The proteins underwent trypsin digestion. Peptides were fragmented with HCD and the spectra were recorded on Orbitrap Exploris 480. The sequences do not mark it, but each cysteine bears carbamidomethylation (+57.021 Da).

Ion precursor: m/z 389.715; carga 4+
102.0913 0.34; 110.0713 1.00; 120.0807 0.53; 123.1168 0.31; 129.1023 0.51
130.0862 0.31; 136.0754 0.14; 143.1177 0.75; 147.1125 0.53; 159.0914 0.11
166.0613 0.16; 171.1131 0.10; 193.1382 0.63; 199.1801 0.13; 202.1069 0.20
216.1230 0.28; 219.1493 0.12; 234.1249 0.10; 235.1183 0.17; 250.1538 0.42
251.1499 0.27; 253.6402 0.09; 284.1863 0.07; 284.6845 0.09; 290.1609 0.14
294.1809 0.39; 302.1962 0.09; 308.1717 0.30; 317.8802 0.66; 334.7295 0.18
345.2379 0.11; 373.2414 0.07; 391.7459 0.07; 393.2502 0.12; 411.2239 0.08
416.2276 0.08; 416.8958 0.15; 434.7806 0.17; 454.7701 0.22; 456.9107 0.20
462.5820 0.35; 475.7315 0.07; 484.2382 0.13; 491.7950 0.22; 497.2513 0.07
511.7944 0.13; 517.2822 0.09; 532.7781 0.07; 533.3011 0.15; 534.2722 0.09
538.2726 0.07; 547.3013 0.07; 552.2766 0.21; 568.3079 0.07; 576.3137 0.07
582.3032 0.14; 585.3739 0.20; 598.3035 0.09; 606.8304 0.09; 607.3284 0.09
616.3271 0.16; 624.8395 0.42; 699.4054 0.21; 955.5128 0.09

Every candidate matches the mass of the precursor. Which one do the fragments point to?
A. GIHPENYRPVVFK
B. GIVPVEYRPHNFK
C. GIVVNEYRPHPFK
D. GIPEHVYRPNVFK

The answer is A. Looking at matched b and y ions, we get 15 for A, 4 for B, 4 for C and 8 for D.

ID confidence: firm
Peaks accounted for: 147.1125 -> y1 | 294.1809 -> y2 | 393.2502 -> y3 | 373.2414 -> y6²⁺ | 454.7701 -> y7²⁺ | 511.7944 -> y8²⁺ | 576.3137 -> y9²⁺ | 624.8395 -> y10²⁺ | 416.8958 -> y10³⁺ | 462.5820 -> y11³⁺ | 171.1131 -> b2 | 308.1717 -> b3 | 534.2722 -> b5 | 484.2382 -> b8²⁺ | 582.3032 -> b10²⁺ | 129.1023 -> y1-H2O | 130.0862 -> y1-NH3 | 616.3271 -> y10-NH3²⁺ | 290.1609 -> b3-H2O | 475.7315 -> b8-NH3²⁺ | 143.1177 -> a2 | 235.1183 -> int(HP) | 251.1499 -> int(IH) | 110.0713 -> immonium H | 120.0807 -> immonium F | 136.0754 -> immonium Y